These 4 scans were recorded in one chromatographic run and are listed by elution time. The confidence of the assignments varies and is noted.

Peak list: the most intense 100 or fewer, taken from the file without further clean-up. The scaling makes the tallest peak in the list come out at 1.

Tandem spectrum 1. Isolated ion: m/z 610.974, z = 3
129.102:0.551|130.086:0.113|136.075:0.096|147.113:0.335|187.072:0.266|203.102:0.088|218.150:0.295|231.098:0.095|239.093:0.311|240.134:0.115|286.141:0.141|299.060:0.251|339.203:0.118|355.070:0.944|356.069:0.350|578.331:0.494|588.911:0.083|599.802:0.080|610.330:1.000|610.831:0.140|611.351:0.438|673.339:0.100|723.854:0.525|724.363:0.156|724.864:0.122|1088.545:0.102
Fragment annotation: {"129.102": "y1-H2O", "130.086": "y1-NH3", "147.113": "y1", "187.072": "b2", "218.150": "y2", "286.141": "b3", "599.802": "y11-H2O++", "673.339": "y12++", "723.854": "y13++", "1088.545": "y10"}
Candidate peptides:
* EGVVTEQDQGVKEDVAK: fairly high
Modifications: none
Taxon: Caenorhabditis elegans
Observed mass: 1829.900 Da

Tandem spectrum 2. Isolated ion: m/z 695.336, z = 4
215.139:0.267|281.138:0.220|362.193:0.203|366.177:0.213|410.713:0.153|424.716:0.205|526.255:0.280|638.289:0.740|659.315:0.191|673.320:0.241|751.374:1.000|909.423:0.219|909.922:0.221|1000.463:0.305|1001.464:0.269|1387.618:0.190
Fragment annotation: {"215.139": "LT internal", "366.177": "IHD internal", "424.716": "b8++", "526.255": "y4", "638.289": "b6", "673.320": "y5", "751.374": "b7", "909.423": "y15++", "909.922": "y15++ isotope", "1000.463": "y8", "1001.464": "y8 isotope", "1387.618": "y11"}
Candidate peptides:
* ASNIHDIPLTTEVHSYPTEFSYEK: fairly high
Modifications: none
Taxon: Caenorhabditis elegans
Observed mass: 2777.315 Da

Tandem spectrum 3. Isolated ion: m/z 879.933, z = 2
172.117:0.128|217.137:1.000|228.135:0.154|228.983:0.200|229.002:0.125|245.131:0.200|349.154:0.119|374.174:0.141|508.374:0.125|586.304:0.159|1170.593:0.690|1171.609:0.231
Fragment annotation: {"217.137": "a2", "228.135": "LN internal", "245.131": "b2", "374.174": "b3", "1170.593": "y11"}
Candidate peptides:
* MIETNPEEAVEAALNK: low
Observed mass: 1757.851 Da

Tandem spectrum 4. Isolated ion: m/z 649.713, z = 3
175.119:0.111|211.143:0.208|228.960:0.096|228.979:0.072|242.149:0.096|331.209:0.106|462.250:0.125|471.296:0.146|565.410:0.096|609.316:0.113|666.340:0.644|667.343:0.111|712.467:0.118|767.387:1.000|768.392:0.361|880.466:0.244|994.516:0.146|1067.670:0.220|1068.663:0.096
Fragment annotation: {"175.119": "y1", "211.143": "IP internal", "242.149": "LQ internal", "331.209": "y3", "462.250": "y4", "471.296": "PLLF internal", "565.410": "b5", "609.316": "y5", "666.340": "y6", "667.343": "y6 isotope", "712.467": "b6", "767.387": "y7", "768.392": "y7 isotope", "880.466": "y8", "994.516": "y9", "1067.670": "b9"}
Candidate peptides:
* KIPLLFLQNITGFMVGR: high
Modifications: none
Taxon: Caenorhabditis elegans
Observed mass: 1946.117 Da

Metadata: Sample organism: Caenorhabditis elegans. Young adult worms sonicated in PTS buffer; biotinylated proteins enriched on streptavidin agarose; reduced, alkylated, trypsin digested, detergent removed, C18 desalted. Recorded for this sample: material: whole animals, neuronal proteins labelled by TurboID; genotype: pkc-1(nj3) loss of function; pan-neuronal TurboID; time: young adult; extract: streptavidin-enriched proteins, total peptides. enzyme=trypsin. Acquisition: HCD on Q Exactive HF.